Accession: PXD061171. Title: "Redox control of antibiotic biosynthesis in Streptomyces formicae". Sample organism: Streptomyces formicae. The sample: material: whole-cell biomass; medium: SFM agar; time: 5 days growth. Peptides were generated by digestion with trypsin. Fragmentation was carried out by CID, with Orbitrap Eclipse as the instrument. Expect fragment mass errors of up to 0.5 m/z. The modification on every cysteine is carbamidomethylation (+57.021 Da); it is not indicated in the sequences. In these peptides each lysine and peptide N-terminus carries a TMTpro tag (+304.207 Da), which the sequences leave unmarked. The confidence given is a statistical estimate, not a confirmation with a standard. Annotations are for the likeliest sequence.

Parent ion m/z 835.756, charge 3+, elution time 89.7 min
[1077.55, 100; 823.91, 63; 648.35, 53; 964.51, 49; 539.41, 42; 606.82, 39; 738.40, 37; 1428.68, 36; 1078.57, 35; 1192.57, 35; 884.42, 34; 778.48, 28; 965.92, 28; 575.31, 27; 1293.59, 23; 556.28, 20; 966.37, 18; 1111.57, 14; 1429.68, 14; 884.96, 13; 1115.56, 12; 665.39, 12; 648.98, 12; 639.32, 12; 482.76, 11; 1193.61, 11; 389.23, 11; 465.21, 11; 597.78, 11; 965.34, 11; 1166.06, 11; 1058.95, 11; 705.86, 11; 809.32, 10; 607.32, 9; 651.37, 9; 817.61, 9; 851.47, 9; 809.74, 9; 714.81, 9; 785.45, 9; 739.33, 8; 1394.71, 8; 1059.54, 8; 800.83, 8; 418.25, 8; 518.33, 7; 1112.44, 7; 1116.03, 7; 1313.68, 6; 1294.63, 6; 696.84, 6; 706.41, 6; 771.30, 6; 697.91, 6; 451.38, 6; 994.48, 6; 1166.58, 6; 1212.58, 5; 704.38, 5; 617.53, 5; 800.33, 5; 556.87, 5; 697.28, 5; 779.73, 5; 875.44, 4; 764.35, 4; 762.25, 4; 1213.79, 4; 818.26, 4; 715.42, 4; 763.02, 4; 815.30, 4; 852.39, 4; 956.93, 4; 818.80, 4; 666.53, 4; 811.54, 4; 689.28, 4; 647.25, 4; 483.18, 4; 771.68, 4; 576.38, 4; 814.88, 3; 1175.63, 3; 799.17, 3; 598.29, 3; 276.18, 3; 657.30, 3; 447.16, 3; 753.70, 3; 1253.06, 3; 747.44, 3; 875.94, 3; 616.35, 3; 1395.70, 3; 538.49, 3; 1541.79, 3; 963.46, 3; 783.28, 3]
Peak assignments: 1077.55 [y(9)] | 648.35 [b(9)-18^2] | 964.51 [b(6)] | 539.41 [y(9)^2] | 606.82 [b(8)^2] | 738.40 [y(6)] | 1428.68 [b(10)] | 1078.57 [y(9)+i] | 1192.57 [y(10)] | 884.42 [b(13)^2] | 778.48 [b(4)] | 965.92 [b(14)^2] | 575.31 [y(5)] | 1293.59 [y(11)] | 556.28 [b(7)^2] | 1111.57 [b(7)] | 1429.68 [b(10)+i] | 1115.56 [b(17)^2] | 665.39 [b(3)] | 482.76 [b(6)^2] | 1193.61 [y(10)+i] | 389.23 [y(3)] | 965.34 [b(6)+i] | 1166.06 [b(18)^2] | 1058.95 [b(16)^2] | 705.86 [b(10)-18^2] | 851.47 [y(7)] | 714.81 [b(10)^2] | 739.33 [y(6)+i] | 1394.71 [y(12)] | 518.33 [y(4)] | 1112.44 [b(7)+i] | 1313.68 [b(9)] | 1294.63 [y(11)+i] | 771.30 [y(13)^2] | 994.48 [b(15)^2] | 1212.58 [b(8)] | 875.44 [b(13)-18^2] | 852.39 [y(7)+i] | 956.93 [b(14)-18^2] | 666.53 [b(3)+i] | 576.38 [y(5)+i] | 276.18 [y(2)] | 657.30 [b(9)^2] | 1395.70 [y(12)+i] | 1541.79 [y(13)] | 963.46 [y(8)-17]
Candidates:
#1 TCVLGEFTTDPEIYGEITR (99%)
Bond coverage: 14 of 18; From protein: Putative metal-dependent phosphoesterases (PHP family) (KY5_5268, A0A291QFJ5); Position in protein: 253-271; Organism: Streptomyces formicae; Stretches of unproven order: T1-V3, G5-E6, P11-E12